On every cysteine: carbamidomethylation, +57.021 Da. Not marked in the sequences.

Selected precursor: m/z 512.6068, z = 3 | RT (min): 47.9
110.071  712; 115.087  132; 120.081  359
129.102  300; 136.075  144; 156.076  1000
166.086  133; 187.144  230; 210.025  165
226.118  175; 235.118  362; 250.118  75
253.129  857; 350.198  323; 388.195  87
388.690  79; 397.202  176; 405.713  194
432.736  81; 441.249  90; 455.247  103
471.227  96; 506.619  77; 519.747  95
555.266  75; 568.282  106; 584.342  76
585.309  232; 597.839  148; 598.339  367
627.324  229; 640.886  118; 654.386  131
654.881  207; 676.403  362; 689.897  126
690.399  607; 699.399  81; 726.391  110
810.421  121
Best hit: DKRANPQVGVAFPH
Match probability: 90%
Alternative assignments: none
Modified residues: none | Calculated monoisotopic mass: 1534.8005 Da | Error: -1.2 ppm | Cleavages seen: 5 of 13 | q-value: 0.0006 | Species: Homo sapiens | Precursor neutral mass: 1534.799 Da | Stretches of unproven order: D1-N5, P6-Q7, G9-F12
Assigned peaks: immonium H 110.071; immonium F 120.081; y1 156.076; b2-H2O 226.118; y2-H2O 235.118; y2 253.129; b7-NH3 2+ 397.202; b7 2+ 405.713; b8 2+ 455.247; b5-NH3 568.282; b5 585.309; y6 627.324; y7 726.391; b7 810.421

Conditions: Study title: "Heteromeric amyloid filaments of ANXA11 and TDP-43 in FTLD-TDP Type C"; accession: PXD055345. Species sampled: Homo sapiens. Proteins were digested with chymotrypsin. MS instrument: Q Exactive Plus | fragmentation: HCD.